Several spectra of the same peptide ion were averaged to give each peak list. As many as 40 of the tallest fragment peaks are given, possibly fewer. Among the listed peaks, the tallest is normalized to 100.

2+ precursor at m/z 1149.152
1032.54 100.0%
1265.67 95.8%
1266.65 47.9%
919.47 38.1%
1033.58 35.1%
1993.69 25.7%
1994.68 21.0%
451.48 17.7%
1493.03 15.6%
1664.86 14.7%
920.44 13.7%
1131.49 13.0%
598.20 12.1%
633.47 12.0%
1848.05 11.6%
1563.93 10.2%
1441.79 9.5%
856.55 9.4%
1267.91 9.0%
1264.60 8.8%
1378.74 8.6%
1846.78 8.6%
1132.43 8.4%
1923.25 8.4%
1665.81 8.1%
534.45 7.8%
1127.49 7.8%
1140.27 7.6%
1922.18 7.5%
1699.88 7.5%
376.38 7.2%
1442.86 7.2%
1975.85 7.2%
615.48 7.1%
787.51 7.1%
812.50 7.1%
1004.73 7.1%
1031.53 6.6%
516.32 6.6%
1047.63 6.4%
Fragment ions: 376.38 = b1; 451.48 = y1; 516.32 = b3-H2O; 534.45 = b3; 598.20 = y2; 615.48 = b4-H2O; 633.47 = b4 or y8++; 787.51 = b6-H2O; 856.55 = y4; 919.47 = b7; 920.44 = b7 13C; 1004.73 = a8; 1032.54 = b8; 1033.58 = b8 13C; 1140.27 = precursor-H2O++; 1265.67 = y8; 1266.65 = y8 13C; 1378.74 = y9; 1441.79 = b12; 1442.86 = b12 13C; 1493.03 = y10; 1563.93 = y11; 1664.86 = y12; 1665.81 = y12 13C; 1699.88 = b14; 1846.78 = b15; 1848.05 = y14-NH3; 1922.18 = y15; 1923.25 = y15 13C
Top candidate: (itraq8)-AGTVTANIPQAIEEFK(itraq8) (firm, 99%)
Modified residues: an iTRAQ 8-plex tag on the N-terminus and an iTRAQ 8-plex tag on K16
Formula: C89[13C]14H169N25[15N]2O31
Theoretical neutral mass: 2296.2888 Da
Explained intensity: 82%
Bonds covered: 10 of 15
Source protein: Large ribosomal subunit protein uL1c (RPL1, Q9LY66)

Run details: Sample source (organism): Arabidopsis thaliana. Tandem mass spectra were obtained by CID. Fragment masses are of low resolution, good to about 0.5 m/z.